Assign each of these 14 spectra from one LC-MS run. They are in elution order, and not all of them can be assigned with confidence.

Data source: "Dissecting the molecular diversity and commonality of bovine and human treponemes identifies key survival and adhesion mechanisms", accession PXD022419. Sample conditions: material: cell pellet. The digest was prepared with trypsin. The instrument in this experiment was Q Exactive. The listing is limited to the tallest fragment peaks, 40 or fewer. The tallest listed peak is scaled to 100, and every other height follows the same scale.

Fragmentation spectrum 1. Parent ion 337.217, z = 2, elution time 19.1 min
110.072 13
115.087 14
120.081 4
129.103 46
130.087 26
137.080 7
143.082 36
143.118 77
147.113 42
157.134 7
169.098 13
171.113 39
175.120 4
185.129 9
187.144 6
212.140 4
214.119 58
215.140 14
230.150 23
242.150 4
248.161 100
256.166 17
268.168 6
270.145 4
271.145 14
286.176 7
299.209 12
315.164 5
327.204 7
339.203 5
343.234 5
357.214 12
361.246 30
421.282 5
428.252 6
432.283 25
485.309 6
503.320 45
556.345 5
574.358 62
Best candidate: VAAALTK
Confidence: 99%
Mods: none | Chemical formula: C30H56N8O9 | Share of listed intensity explained: 88%
Ion assignments:
- 115.087: internal-AA-CO
- 129.103: y_1-H2O
- 130.087: y_1-NH3
- 143.082: internal-AA
- 143.118: a_2
- 147.113: y_1
- 157.134: internal-AL-CO
- 171.113: b_2
- 185.129: internal-AL
- 187.144: internal-LT-CO
- 214.119: internal-AAA
- 215.140: internal-LT
- 230.150: y_2-H2O
- 242.150: b_3
- 248.161: y_2
- 256.166: internal-AAL
- 268.168: internal-ALT-H2O
- 286.176: internal-ALT
- 327.204: internal-AAAL
- 343.234: y_3-H2O
- 357.214: internal-AALT
- 361.246: y_3
- 432.283: y_4
- 485.309: y_5-H2O
- 503.320: y_5
- 556.345: y_6-H2O
- 574.358: y_6

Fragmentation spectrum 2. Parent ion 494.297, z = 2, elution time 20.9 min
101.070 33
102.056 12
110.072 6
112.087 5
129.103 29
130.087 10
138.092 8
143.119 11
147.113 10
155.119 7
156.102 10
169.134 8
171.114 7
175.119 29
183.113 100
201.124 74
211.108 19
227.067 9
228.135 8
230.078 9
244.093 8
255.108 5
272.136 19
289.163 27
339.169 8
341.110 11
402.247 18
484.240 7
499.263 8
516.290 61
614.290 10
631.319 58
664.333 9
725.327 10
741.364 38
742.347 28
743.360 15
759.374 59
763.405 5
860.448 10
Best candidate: GIVAVTDKGK
Confidence: 60%
Ion assignments:
- 129.103: y_1-H2O
- 130.087: y_1-NH3
- 143.119: a_2
- 147.113: y_1
- 171.114: b_2
Probably mixed in: EVQDNLNR (2+, m/z 494.25): y_1 175.119, y_2 289.163, y_3 402.247, y_4 516.290, y_5 631.319, y_6 759.374

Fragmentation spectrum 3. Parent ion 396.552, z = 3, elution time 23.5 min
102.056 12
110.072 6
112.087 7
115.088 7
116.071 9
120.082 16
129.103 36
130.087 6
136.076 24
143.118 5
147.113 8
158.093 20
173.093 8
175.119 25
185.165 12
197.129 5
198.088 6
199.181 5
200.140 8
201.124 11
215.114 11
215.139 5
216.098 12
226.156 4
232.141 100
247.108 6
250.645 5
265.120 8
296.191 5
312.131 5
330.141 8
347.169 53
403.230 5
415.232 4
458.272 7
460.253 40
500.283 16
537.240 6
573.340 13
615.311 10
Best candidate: AKNTAEIIDGR
Confidence: 98%
Mods: none | Chemical formula: C49H86N16O18 | Share of listed intensity explained: 60%
Ion assignments:
- 102.056: immonium E
- 112.087: immonium R-NH3
- 158.093: y_1-NH3
- 173.093: internal-TA
- 175.119: y_1
- 198.088: internal-NT-H2O
- 200.140: b_2
- 215.114: y_2-NH3
- 216.098: internal-NT
- 232.141: y_2
- 330.141: y_3-NH3
- 347.169: y_3
- 415.232: b_4
- 460.253: y_4
- 573.340: y_5
- 615.311: b_6

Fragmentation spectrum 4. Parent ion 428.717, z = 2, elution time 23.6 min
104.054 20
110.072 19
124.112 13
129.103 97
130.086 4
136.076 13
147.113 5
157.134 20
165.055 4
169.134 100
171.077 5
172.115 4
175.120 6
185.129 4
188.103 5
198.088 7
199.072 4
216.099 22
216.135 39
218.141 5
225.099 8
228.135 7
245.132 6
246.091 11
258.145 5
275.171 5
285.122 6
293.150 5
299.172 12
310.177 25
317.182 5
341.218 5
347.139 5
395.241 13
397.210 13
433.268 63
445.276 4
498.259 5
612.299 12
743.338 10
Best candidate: IMNTSKY
Confidence: 99%
Mods: none | Chemical formula: C37H61N9O12S | Share of listed intensity explained: 18%
Ion assignments:
- 104.054: immonium M
- 136.076: immonium Y
- 245.132: b_2
- 293.150: y_2-NH3
- 310.177: y_2
- 397.210: y_3
- 498.259: y_4
- 612.299: y_5
- 743.338: y_6

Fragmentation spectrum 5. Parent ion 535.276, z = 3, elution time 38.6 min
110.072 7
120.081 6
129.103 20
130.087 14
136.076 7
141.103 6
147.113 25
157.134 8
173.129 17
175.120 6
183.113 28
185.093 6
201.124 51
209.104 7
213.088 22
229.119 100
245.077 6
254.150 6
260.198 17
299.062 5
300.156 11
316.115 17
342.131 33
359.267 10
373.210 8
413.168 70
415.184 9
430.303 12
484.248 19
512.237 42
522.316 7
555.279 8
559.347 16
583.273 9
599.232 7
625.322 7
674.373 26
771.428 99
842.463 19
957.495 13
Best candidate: AHVC[Carbamidomethyl]LDLSGEPLHR
Confidence: 55%
Alternative assignments: QATEHMEGFITVIK [10%]
Another sequence also explains some of the peaks.
Ion assignments, assuming the first:
- 110.072: immonium H
- 175.120: y_1
- 209.104: b_2
- 522.316: y_4
Probably mixed in: LDAPDEAVIK (2+, m/z 535.79): y_1 147.113, b_2 229.119, y_2 260.198, b_3 300.156, y_3 359.267, y_4 430.303, b_5 512.237, y_5 559.347, y_6 674.373, y_7 771.428, y_8 842.463, y_9 957.495

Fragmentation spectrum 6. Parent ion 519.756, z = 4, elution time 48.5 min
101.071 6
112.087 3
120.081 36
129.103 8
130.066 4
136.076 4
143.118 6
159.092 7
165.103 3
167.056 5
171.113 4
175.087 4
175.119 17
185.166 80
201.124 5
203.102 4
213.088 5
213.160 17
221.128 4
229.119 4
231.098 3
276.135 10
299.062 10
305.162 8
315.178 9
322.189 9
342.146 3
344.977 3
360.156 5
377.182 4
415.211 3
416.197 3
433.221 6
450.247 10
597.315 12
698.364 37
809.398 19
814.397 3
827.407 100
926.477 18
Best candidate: VAVFWTDDEAKTWQHSR
Confidence: 60%
Ion assignments:
- 101.071: immonium Q
- 112.087: immonium R-NH3
- 120.081: immonium F
- 143.118: a_2
- 159.092: immonium W
- 171.113: b_2
- 175.119: y_1
- 814.397: y_6
Probably mixed in: LVETFQFR (2+, m/z 520.28): b_2 213.160, y_2 322.189, y_3 450.247, y_4 597.315, y_5 698.364, y_6 827.407, y_7 926.477

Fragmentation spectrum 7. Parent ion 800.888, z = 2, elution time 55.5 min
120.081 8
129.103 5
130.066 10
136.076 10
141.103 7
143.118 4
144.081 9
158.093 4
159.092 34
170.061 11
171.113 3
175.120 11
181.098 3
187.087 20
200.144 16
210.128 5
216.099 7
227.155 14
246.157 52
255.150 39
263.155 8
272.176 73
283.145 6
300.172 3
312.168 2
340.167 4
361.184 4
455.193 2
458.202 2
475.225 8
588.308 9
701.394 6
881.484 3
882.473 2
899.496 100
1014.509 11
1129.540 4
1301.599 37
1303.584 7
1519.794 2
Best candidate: WIGDDDPTLINDAR
Confidence: 99%
Mods: none | Chemical formula: C69H105N19O25 | Share of listed intensity explained: 65%
Ion assignments:
- 143.118: internal-IG-CO
- 158.093: y_1-NH3
- 159.092: immonium W
- 171.113: internal-IG
- 175.120: y_1
- 246.157: y_2
- 272.176: a_2
- 300.172: b_2
- 361.184: y_3
- 458.202: y_4-NH3
- 475.225: y_4
- 588.308: y_5
- 701.394: y_6
- 881.484: y_8-H2O
- 882.473: y_8-NH3
- 899.496: y_8
- 1014.509: y_9
- 1129.540: y_10
- 1301.599: y_12

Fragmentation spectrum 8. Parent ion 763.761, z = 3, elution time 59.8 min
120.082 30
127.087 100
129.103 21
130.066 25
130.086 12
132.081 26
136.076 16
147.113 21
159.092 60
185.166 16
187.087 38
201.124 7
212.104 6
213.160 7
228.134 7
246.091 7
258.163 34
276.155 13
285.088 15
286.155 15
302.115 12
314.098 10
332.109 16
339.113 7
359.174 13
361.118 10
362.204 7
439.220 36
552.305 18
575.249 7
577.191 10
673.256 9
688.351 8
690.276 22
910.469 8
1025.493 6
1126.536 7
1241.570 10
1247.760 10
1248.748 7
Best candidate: LVEVENPFNPGEKVVAVPVPR
Confidence: 60%
Ion assignments:
- 120.082: immonium F
- 185.166: a_2
- 213.160: b_2
- 552.305: b_5-H2O
- 910.469: b_8-H2O
- 1025.493: b_9-NH3
- 1247.760: y_12

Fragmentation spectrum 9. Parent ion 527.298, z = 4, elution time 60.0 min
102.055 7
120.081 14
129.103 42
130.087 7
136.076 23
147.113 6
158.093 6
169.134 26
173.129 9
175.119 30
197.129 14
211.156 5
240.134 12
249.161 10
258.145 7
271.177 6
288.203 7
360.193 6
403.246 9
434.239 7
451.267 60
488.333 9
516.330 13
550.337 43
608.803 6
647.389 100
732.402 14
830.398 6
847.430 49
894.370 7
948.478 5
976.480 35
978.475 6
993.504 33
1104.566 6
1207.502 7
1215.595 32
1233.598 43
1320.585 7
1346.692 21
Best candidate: RVFITDDEKELLPVYLR
Confidence: 99%
Mods: none | Chemical formula: C97H156N24O28 | Share of listed intensity explained: 82%
Ion assignments:
- 102.055: immonium E
- 120.081: immonium F
- 136.076: immonium Y
- 158.093: y_1-NH3
- 169.134: internal-PV-CO
- 175.119: y_1
- 197.129: internal-PV
- 240.134: internal-EK-H2O
- 258.145: internal-EK
- 271.177: y_2-NH3
- 288.203: y_2
- 360.193: internal-PVY
- 403.246: b_3
- 434.239: y_3-NH3
- 451.267: y_3
- 488.333: a_4
- 516.330: b_4
- 550.337: y_4
- 608.803: b_10-NH3 2+
- 647.389: y_5
- 732.402: b_6
- 830.398: b_7-NH3
- 847.430: b_7
- 948.478: a_8
- 976.480: b_8
- 1104.566: b_9
- 1215.595: b_10-H2O
- 1233.598: b_10
- 1346.692: b_11

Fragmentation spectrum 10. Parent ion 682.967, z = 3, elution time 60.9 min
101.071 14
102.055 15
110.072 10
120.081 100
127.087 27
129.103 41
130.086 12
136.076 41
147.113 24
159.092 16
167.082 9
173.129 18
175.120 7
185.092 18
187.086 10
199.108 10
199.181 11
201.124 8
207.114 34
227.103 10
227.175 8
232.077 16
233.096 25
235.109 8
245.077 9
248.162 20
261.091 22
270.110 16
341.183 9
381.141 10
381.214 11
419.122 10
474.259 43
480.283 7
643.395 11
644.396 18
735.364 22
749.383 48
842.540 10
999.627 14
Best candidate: AC[Carbamidomethyl]EEDMTLSFQFNPETK
Confidence: 90%
Mods: carbamidomethylation on C2 | Chemical formula: C87H131N21O32S2 | Share of listed intensity explained: 41%
Ion assignments:
- 101.071: immonium Q
- 102.055: immonium E
- 120.081: immonium F
- 129.103: y_1-H2O
- 130.086: y_1-NH3
- 147.113: y_1
- 232.077: b_2
- 248.162: y_2
- 419.122: internal-C[Carbamidomethyl]EE
- 474.259: y_4
- 735.364: y_6

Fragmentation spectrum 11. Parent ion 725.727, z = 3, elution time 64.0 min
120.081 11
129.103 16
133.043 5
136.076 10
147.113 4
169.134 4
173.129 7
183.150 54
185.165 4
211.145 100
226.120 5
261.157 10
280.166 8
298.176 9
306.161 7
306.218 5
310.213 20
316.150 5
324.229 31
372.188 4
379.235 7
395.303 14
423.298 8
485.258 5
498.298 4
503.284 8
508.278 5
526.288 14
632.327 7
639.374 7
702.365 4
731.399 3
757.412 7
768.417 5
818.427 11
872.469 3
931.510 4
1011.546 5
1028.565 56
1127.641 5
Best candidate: TVDSLKGQYDVLVGAFHLGR
Confidence: 60%
Ion assignments:
- 120.081: immonium F
- 136.076: immonium Y
- 173.129: a_2
- 316.150: b_3
- 757.412: y_7
- 1028.565: y_19-H2O 2+
Probably mixed in: LPLVPLSVELENK (2+, m/z 725.93): y_1 147.113, b_2 211.145, y_2 261.157, b_3 324.229, b_4 423.298, y_4 503.284, y_5 632.327, y_7 818.427, y_8 931.510

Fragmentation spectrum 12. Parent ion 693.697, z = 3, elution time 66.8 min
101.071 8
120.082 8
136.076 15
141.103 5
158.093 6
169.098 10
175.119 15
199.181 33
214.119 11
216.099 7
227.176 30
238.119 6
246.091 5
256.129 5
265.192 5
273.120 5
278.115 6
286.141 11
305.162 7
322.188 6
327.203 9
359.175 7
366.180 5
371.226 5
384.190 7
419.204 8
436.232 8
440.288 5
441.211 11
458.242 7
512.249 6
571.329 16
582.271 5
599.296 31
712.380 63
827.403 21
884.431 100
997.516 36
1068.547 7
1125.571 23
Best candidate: ILVNMPASQGAIGDIYNFR
Confidence: 99%
Mods: none | Chemical formula: C93H147N25O27S | Share of listed intensity explained: 96%
Ion assignments:
- 101.071: immonium Q
- 120.082: immonium F
- 136.076: immonium Y
- 141.103: internal-PA-CO
- 158.093: y_1-NH3
- 169.098: internal-PA
- 175.119: y_1
- 199.181: a_2
- 214.119: internal-VN
- 216.099: internal-SQ
- 227.176: b_2
- 238.119: internal-PAS-H2O
- 246.091: internal-NM
- 256.129: internal-PAS
- 273.120: internal-SQG
- 278.115: internal-YN
- 286.141: internal-IGD
- 305.162: y_2-NH3
- 322.188: y_2
- 327.203: internal-LVN
- 384.190: internal-PASQ
- 419.204: y_3-NH3
- 436.232: y_3
- 440.288: b_4
- 441.211: internal-PASQG
- 458.242: internal-LVNM
- 512.249: internal-PASQGA
- 571.329: b_5
- 582.271: y_4-NH3
- 599.296: y_4
- 712.380: y_5
- 827.403: y_6
- 884.431: y_7
- 997.516: y_8
- 1068.547: y_9
- 1125.571: y_10

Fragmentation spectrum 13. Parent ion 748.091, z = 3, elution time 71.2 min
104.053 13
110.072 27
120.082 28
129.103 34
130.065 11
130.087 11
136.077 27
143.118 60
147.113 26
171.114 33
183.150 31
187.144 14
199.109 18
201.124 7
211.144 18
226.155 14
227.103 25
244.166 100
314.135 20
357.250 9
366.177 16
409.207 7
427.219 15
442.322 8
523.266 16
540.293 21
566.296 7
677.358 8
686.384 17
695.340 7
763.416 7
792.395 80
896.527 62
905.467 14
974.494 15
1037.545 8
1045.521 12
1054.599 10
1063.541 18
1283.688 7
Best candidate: GLIPESILHDISAPIGNASLPK
Confidence: 90%
Mods: none | Chemical formula: C101H168N26O31 | Share of listed intensity explained: 64%
Ion assignments:
- 110.072: immonium H
- 129.103: y_1-H2O
- 130.087: y_1-NH3
- 143.118: a_2
- 147.113: y_1
- 171.114: b_2
- 183.150: internal-IP-CO
- 199.109: internal-PE-CO
- 201.124: internal-SI
- 211.144: internal-IP
- 226.155: y_2-H2O
- 227.103: internal-PE
- 244.166: y_2
- 314.135: internal-PES
- 357.250: y_3
- 366.177: internal-LHD
- 427.219: internal-IPES
- 677.358: internal-PESILH
- 686.384: y_7
- 896.527: y_9
- 1054.599: y_11

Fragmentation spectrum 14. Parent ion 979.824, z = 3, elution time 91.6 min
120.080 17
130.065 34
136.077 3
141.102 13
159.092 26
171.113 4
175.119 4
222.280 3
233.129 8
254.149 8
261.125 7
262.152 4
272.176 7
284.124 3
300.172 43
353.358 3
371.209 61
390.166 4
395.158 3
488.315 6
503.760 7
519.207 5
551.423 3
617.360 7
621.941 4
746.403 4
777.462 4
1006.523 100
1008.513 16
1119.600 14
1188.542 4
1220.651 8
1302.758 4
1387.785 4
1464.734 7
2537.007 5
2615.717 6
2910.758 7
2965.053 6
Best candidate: IWAIPEGEC[Carbamidomethyl]TGFLGWTIPYEEILSR
Confidence: 90%
Mods: carbamidomethylation on C9 | Chemical formula: C137H201N31O39S | Share of listed intensity explained: 72%
Ion assignments:
- 120.080: immonium F
- 136.077: immonium Y
- 159.092: immonium W
- 171.113: internal-LG
- 175.119: y_1
- 233.129: internal-PY-CO
- 261.125: internal-PY
- 262.152: y_2
- 272.176: a_2
- 284.124: internal-PEG
- 300.172: b_2
- 371.209: b_3
- 390.166: internal-PYE
- 488.315: y_4
- 503.760: y_8 2+
- 519.207: internal-PYEE
- 617.360: y_5
- 746.403: y_6
- 1006.523: y_8
- 1119.600: y_9
- 1220.651: y_10